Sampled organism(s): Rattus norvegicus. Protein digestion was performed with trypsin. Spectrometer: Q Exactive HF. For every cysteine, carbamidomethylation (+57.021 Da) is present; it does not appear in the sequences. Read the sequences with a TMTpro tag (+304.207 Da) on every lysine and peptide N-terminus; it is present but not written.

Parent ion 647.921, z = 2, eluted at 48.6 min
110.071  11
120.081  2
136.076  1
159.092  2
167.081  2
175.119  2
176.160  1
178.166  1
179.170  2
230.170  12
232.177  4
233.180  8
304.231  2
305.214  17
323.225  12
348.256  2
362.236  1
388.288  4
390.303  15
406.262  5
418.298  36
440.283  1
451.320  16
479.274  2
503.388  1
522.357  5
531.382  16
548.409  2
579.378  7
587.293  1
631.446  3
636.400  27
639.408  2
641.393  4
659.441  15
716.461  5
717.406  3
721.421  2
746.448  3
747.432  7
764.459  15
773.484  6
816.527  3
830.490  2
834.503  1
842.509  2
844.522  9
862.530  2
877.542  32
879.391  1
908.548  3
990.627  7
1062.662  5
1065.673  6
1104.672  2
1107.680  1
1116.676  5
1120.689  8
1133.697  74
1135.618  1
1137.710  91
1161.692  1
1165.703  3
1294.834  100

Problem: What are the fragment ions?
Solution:
parent 1294.834
b1 418.298
y6 877.542
y4 636.400
tag ion 305.214
b2 531.382
y1 451.320
a1 390.303
b3 659.441
y5 764.459
b6 844.522
y3 579.378
y5-NH3 747.432
b5 773.484
b4 716.461
y2 522.357
a3 631.446
a6 816.527
parent-NH3++ 639.408
a2 503.388

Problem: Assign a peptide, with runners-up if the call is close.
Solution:
1. ILQGGAK (prob. 99%)

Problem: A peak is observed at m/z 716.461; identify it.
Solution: At m/z 716.461: b4, corresponding to the first 4 residues (ILQG), charge 1+.

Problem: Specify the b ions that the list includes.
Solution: b1, b2, b3, b4, b5 and b6.

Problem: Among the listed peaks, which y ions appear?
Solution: y1, y2, y3, y4, y5 and y6.